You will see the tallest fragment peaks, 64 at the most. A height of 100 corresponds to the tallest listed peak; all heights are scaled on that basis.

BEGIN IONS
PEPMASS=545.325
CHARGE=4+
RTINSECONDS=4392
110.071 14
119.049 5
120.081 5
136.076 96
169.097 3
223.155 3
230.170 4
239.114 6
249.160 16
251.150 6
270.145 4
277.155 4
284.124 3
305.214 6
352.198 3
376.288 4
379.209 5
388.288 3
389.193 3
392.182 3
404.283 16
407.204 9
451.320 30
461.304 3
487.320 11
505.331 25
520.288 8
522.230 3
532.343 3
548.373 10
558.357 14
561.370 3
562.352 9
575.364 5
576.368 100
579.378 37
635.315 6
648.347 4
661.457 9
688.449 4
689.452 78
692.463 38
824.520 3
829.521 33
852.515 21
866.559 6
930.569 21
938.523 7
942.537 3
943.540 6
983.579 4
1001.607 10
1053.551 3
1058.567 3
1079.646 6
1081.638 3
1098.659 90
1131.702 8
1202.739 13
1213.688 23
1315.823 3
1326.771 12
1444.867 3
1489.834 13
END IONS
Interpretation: [+304.2071]-VTAIYIDPATHLQK[+304.2071], probability 99%
Mods: a TMTpro tag on the N-terminus and a TMTpro tag on K14; Formula: C88[13C]14H166N20[15N]4O27; Monoisotopic mass: 2177.2705 Da; Share of listed intensity explained: 88%; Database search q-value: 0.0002; Stretches of unproven order: none
Interpreted peaks:
110.071	H immonium
136.076	Y immonium
169.097	internal PA
223.155	internal HL-CO
239.114	internal TH
249.160	internal IY-CO
251.150	internal HL
270.145	internal PAT
277.155	internal IY
284.124	internal DPA
305.214	tag ion
352.198	internal THL
376.288	a1+
379.209	internal HLQ
392.182	internal YID
404.283	b1+
407.204	internal PATH
451.320	y1+
487.320	b2-H2O+
505.331	b2+
520.288	internal PATHL
548.373	a3+
558.357	b3-H2O+
561.370	y2-H2O+
562.352	y2-NH3+
576.368	b3+
579.378	y2+
648.347	internal PATHLQ
661.457	a4+
689.452	b4+
692.463	y3+
824.520	a5+
829.521	y4+
852.515	b5+
930.569	y5+
1001.607	y6+
1081.638	y7-NH3+
1098.659	y7+
1213.688	y8+
1326.771	y9+
1489.834	y10+

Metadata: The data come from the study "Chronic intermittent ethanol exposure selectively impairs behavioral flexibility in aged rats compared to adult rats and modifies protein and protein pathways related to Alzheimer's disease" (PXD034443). Species: Rattus norvegicus. Cleavage enzyme: trypsin. Run on Q Exactive HF.